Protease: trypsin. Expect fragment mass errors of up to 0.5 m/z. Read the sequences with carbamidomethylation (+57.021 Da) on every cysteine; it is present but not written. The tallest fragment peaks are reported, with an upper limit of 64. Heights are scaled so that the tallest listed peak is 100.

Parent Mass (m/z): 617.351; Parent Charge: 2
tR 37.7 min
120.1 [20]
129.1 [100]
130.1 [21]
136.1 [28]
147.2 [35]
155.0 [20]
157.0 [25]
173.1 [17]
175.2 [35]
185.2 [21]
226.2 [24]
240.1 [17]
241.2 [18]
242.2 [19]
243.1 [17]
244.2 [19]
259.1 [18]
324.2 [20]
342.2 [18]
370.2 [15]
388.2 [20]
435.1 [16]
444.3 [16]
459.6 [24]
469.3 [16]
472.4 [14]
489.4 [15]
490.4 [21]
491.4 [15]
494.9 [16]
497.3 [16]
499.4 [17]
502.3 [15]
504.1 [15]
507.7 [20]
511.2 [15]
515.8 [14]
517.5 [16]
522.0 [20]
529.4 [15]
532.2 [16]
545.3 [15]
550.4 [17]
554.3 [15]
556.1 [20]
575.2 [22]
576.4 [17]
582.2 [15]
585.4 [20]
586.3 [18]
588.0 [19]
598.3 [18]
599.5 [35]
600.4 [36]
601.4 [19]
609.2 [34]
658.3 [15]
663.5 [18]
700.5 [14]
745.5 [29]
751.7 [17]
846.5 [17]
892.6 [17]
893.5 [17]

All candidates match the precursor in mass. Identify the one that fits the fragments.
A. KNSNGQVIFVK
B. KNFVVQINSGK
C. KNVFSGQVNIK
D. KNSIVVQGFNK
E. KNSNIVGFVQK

C fits best. Per candidate, the matched b and y ions number 4 for A, 7 for B, 9 for C, 2 for D and 3 for E.

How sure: 99%
Fragment annotation: y1 147.2, y6 658.3, y7 745.5, y8 892.6, b3 342.2, b4 489.4, y1-H2O 129.1, y2-H2O 242.2, b2-NH3 226.2, b3-H2O 324.2, b4-NH3 472.4, prec-NH3 2+ 609.2, imm F 120.1